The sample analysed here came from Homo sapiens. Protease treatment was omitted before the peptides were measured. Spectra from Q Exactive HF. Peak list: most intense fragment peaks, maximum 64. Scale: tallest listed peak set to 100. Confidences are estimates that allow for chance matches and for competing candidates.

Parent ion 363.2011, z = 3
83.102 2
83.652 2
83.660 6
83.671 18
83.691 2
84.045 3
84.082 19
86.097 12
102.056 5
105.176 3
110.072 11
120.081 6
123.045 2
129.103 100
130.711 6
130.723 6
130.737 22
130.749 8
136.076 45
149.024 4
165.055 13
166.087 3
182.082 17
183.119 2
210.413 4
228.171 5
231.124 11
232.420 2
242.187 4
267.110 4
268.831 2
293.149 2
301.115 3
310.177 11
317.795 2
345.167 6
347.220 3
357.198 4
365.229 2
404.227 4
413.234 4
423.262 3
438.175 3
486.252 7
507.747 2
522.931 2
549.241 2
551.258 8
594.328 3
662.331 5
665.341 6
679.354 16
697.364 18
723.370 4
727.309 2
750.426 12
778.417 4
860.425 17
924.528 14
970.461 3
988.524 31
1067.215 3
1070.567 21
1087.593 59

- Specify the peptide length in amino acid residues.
  Length: 9 residues.

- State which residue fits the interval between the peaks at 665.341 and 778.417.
  Gap of 113.076 observed, consistent with residue mass 113.084 for leucine or isoleucine (L/I).

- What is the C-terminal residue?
  Tyrosine, written Y.

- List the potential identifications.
  VKHEGNIKY
Conf.: 99%

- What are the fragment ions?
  {"1087.593": "p", "136.076": "imm. Y", "988.524": "y8", "84.082": "imm. K-NH3", "860.425": "y7", "182.082": "y1", "750.426": "a7", "86.097": "imm. L/I", "310.177": "y2", "110.072": "imm. H", "486.252": "y8-NH3²⁺", "665.341": "b6", "102.056": "imm. E", "228.171": "b2", "723.370": "y6", "778.417": "b7", "357.198": "p-H2O³⁺", "423.262": "y3", "347.220": "b3-H2O", "84.045": "imm. E-H2O", "438.175": "internal-HEGN", "301.115": "internal-EGN", "594.328": "y5", "365.229": "b3", "293.149": "y2-NH3", "183.119": "b3²⁺"}